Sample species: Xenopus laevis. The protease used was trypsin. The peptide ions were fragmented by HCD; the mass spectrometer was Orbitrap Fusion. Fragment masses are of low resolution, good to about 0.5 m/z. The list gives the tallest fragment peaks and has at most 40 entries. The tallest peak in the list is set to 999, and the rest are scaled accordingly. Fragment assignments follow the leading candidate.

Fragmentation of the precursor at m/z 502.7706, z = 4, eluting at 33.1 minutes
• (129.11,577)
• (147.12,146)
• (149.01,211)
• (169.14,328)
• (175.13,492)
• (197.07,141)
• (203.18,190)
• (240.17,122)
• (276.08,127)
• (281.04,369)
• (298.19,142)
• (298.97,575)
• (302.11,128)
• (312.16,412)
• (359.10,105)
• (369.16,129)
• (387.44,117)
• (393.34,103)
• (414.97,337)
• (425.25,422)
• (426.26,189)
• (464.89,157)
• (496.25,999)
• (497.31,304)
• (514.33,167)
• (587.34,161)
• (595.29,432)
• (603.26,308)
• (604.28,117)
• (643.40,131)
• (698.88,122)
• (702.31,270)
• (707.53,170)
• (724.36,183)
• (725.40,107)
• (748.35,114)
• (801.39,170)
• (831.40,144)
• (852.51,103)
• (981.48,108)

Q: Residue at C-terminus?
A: It is arginine (R).

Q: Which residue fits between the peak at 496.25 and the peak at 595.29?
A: Gap of 99.04 observed, consistent with residue mass 99.07 for valine (V).

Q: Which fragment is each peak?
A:
- y1, 175.13
- y2, 312.16
- y3, 425.25
- y4, 496.25
- y5, 595.29
- y5++, 298.19
- y6, 724.36
- y7, 852.51
- y8, 981.48
- y10+++, 393.34
- b8, 831.40
- b9++, 464.89
- b10++, 514.33
- b13++, 707.53
- y15-H2O++, 801.39
- b14-NH3++ or b14-H2O++, 748.35
- y4 isotope, 497.31
- y6 isotope, 725.40

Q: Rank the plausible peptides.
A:
1) (+42.01)-AFKDAGKAPVEQEVAIHR, probability 0.99

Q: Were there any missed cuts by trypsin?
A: The chain stayed uncut after K3 and K7, which makes 2.

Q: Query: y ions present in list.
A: y1, y2, y3, y4, y5, y6, y7, y8 and y10.